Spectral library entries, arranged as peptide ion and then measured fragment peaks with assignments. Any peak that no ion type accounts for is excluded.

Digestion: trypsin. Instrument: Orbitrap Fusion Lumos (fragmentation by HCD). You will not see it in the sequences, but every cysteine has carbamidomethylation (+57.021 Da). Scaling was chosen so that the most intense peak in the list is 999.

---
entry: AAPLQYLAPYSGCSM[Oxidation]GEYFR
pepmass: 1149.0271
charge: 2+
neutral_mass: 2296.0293
peak_mz: [1816.771,1653.708,1540.621,1476.623,1469.584,1405.583,1372.523,1209.465,1192.451,1175.616,1140.028,1122.432,1117.024,1088.580,1077.987,972.918,905.382,828.463,811.438,800.469,757.426,729.430,686.390,671.314,644.341,615.351,502.268,485.252,481.278,353.218,339.203,322.188,175.119]
y: [68,122,344,24,999,40,23,63,21,39,39,68,40,39,387,32,30,748,52,44,369,29,129,24,156,67,32,45,83,23,112,29,45]
label: ["y15","y14","y13","y13-CH4SO","y12","y12-CH4SO","y11","y10","y10-NH3","b11","precursor-H2O++","y9","precursor-CH4SO++","b10","y18++","y16++","y7","b8","b8-NH3","a8","b7","a7","PLQYLA internal","y5","b6","PLQYL internal","PLQY internal","y3","b5","b4","PLQ internal","y2","y1"]
How sure: firm